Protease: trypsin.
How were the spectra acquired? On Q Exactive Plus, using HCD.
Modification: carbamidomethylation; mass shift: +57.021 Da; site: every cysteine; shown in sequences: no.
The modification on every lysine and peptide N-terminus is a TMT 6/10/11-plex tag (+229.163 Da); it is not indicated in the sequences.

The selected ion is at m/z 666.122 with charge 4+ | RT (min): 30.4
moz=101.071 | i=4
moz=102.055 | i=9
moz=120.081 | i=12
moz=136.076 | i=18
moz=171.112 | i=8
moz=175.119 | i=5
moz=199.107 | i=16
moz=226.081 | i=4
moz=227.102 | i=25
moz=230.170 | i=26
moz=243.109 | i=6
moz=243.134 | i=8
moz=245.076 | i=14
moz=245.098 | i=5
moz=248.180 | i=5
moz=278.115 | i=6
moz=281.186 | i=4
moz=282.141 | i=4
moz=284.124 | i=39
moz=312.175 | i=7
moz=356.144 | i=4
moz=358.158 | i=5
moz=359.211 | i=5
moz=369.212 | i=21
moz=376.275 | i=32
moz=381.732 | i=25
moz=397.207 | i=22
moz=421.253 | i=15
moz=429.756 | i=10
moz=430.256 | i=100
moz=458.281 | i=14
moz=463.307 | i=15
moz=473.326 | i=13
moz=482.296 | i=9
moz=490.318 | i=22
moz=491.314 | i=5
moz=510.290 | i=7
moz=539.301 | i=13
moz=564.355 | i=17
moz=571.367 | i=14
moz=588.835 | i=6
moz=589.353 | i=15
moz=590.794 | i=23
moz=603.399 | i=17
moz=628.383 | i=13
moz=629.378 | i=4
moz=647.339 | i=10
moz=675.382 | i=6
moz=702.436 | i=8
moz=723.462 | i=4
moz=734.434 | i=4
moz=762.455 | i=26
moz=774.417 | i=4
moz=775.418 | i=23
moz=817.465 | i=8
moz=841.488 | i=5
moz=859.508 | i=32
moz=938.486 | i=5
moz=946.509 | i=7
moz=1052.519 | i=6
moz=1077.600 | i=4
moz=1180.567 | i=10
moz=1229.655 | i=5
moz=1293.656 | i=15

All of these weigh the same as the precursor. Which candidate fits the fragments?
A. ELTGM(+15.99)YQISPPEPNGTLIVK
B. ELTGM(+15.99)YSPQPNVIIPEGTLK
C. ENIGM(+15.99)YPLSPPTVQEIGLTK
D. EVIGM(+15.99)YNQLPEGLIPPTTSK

Final answer: D, EVIGM(+15.99)YNQLPEGLIPPTTSK. Number of matched b and y ions: 2 for A, 2 for B, 2 for C and 15 for D.

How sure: 0.99
Assignments: 101.071 imm(Q) | 102.055 imm(E) | 136.076 imm(Y) | 171.112 IG internal | 199.107 PT internal | 227.102 PE internal | 230.170 intact tag | 243.109 NQ internal | 278.115 YN internal | 284.124 PEG internal | 359.211 b1+ | 376.275 y1+ | 381.732 y5++ | 397.207 LPEG internal | 421.253 y6-H2O++ | 430.256 y6++ | 458.281 b2+ | 463.307 y2+ | 510.290 PEGLI internal | 564.355 y3+ | 571.367 b3+ | 628.383 b4+ | 762.455 y5+ | 775.418 b5+ | 841.488 y6-H2O+ | 859.508 y6+ | 938.486 b6+ | 1052.519 b7+ | 1293.656 b9+